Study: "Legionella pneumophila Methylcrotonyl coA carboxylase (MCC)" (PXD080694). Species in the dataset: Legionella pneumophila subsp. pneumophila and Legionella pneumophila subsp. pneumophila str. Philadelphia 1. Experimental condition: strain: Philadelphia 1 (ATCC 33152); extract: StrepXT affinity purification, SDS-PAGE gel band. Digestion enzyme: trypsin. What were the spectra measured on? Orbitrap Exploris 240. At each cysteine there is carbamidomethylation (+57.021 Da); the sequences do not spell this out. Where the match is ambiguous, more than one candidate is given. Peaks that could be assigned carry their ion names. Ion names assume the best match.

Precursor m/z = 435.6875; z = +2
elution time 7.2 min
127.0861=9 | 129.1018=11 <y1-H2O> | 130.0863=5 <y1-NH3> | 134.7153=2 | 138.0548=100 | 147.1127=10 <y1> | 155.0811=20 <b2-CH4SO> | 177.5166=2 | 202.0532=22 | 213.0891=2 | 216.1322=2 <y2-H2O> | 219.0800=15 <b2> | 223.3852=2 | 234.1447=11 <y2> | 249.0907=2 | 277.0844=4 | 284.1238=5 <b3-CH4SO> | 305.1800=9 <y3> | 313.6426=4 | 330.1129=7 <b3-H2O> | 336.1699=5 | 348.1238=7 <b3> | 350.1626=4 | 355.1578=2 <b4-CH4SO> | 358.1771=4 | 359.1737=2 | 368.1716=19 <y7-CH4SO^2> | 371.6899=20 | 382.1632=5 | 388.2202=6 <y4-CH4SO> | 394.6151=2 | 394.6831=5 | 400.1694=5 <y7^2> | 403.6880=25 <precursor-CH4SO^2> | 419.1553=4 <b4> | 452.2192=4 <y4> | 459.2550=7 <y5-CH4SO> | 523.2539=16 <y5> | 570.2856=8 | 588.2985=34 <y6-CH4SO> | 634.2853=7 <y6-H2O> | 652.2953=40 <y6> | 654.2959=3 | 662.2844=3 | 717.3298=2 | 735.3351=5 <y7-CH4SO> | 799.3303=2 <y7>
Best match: AM[Oxidation]EAM[Oxidation]ASK
Conf.: 99%
Other contenders: n/a
Modified residues: oxidation on M2 and oxidation on M5; Elemental formula: C33H59N9O14S2; Precursor mass error: -2.1 ppm; Bonds covered: 7 of 7; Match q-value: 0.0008; Protein match: Biotin carboxylase (lpg1829, Q5ZUG9); Protein positions: 132-139; Neutral mass: 869.360 Da; Residues the ladder does not order: none